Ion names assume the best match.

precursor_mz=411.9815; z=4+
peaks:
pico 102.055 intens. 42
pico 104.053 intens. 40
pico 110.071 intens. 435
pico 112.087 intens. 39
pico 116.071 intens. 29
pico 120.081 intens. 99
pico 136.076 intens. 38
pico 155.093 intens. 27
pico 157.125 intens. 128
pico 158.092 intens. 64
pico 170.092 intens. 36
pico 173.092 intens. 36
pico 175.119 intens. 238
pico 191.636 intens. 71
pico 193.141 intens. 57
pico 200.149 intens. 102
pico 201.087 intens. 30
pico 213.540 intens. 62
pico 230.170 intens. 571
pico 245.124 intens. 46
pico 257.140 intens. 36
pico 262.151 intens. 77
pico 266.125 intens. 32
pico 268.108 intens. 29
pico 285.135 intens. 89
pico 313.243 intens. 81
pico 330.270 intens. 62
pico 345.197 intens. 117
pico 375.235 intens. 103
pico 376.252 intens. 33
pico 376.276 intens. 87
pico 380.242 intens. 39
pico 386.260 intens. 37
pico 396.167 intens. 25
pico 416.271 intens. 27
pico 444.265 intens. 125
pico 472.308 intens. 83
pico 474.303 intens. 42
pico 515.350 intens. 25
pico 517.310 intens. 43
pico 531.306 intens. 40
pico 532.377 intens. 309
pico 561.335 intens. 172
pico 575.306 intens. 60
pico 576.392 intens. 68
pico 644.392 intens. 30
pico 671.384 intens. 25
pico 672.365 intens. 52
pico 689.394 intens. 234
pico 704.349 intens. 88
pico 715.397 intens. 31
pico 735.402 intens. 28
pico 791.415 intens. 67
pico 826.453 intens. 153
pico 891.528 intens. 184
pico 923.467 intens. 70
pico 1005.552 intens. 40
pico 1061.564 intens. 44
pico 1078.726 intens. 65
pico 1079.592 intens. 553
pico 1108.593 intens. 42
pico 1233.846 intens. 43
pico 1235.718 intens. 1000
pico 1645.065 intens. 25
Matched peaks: 175.119 (y1 +R) | 262.151 (y2 +S) | 375.235 (y3 +I) | 474.303 (y4 +V) | 561.335 (y5 +S) | 689.394 (y6 +Q) | 345.197 (y6++) | 826.453 (y7 +H) | 472.308 (b2 +NK[TMT6plex]) | 158.092 (y1-NH3) | 245.124 (y2-NH3) | 671.384 (y6-H2O) | 672.365 (y6-NH3) | 515.350 (a3) | 102.055 (imm(E)) | 110.071 (imm(H)) | 112.087 (imm(R-NH3)) | 120.081 (imm(F)) | 230.170 (intact tag)
Peptide candidates:
* NK[TMT6plex]AEFHQSVISR, almost certain
Precursor error: +1.4 ppm
Bonds covered: 8 of 11
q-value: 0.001
Observed mass: 1643.897 Da
Stretches of unproven order: N1-K2, A3-F5

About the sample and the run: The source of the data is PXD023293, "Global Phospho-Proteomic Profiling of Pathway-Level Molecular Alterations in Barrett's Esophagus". The sample was taken from Homo sapiens. Conditions of this sample: material: esophageal biopsy; multiplexed: Barrett's esophagus, paired adjacent normal and non-Barrett's control biopsies. Enzyme: trypsin. Data were collected on Q Exactive HF-X. The peak lists were processed by MaxQuant, which moves fragments of known charge to their 1+ m/z.